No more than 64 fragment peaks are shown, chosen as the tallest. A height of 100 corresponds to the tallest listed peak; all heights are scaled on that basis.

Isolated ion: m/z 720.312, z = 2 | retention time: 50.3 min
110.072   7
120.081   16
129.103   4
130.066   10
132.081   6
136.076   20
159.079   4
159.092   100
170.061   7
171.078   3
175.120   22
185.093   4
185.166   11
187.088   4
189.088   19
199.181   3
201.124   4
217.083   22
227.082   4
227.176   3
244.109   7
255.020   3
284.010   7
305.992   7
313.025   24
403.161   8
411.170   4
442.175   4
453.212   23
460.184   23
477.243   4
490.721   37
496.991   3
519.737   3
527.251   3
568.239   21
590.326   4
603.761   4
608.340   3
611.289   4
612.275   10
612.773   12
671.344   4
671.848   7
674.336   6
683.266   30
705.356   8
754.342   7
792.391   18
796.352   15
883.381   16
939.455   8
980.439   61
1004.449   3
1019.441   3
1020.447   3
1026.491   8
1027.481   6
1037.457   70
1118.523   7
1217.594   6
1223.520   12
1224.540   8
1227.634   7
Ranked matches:
1) SEWGPSLDDYDR [very strong]
Matched intensity: 67%
Bonds covered: 9 of 11
Protein match: Serine/threonine-protein kinase PAK 5 (PAK5, Q9P286)
Location: 255-266
Order taken from the database: S1-E2, Y10-D11
Fragment matches:
110.072   7 <unknown>
120.081   16 <unknown>
129.103   4 <unknown>
130.066   10 <unknown>
132.081   6 <unknown>
136.076   20 <imm(Y)>
159.079   4 <unknown>
159.092   100 <imm(W)>
170.061   7 <unknown>
171.078   3 <unknown>
175.120   22 <y1>
185.093   4 <PS internal>
185.166   11 <unknown>
187.088   4 <unknown>
189.088   19 <a2>
199.181   3 <unknown>
201.124   4 <SL internal>
217.083   22 <b2>
227.082   4 <unknown>
227.176   3 <unknown>
244.109   7 <WG internal>
255.020   3 <unknown>
284.010   7 <unknown>
305.992   7 <unknown>
313.025   24 <unknown>
403.161   8 <b3>
411.170   4 <unknown>
442.175   4 <b4-H2O>
453.212   23 <y3>
460.184   23 <b4>
477.243   4 <unknown>
490.721   37 <y8++>
496.991   3 <unknown>
519.737   3 <unknown>
527.251   3 <unknown>
568.239   21 <y4>
590.326   4 <unknown>
603.761   4 <y10-NH3++>
608.340   3 <unknown>
611.289   4 <unknown>
612.275   10 <y10++>
612.773   12 <y10++ iso1>
671.344   4 <unknown>
671.848   7 <unknown>
674.336   6 <unknown>
683.266   30 <y5>
705.356   8 <unknown>
754.342   7 <unknown>
792.391   18 <unknown>
796.352   15 <y6>
883.381   16 <y7>
939.455   8 <unknown>
980.439   61 <y8>
1004.449   3 <unknown>
1019.441   3 <y9-H2O>
1020.447   3 <y9-H2O iso1>
1026.491   8 <unknown>
1027.481   6 <unknown>
1037.457   70 <y9>
1118.523   7 <unknown>
1217.594   6 <unknown>
1223.520   12 <unknown>
1224.540   8 <unknown>
1227.634   7 <unknown>

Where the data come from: The sample is from Homo sapiens. The fragments were produced by HCD.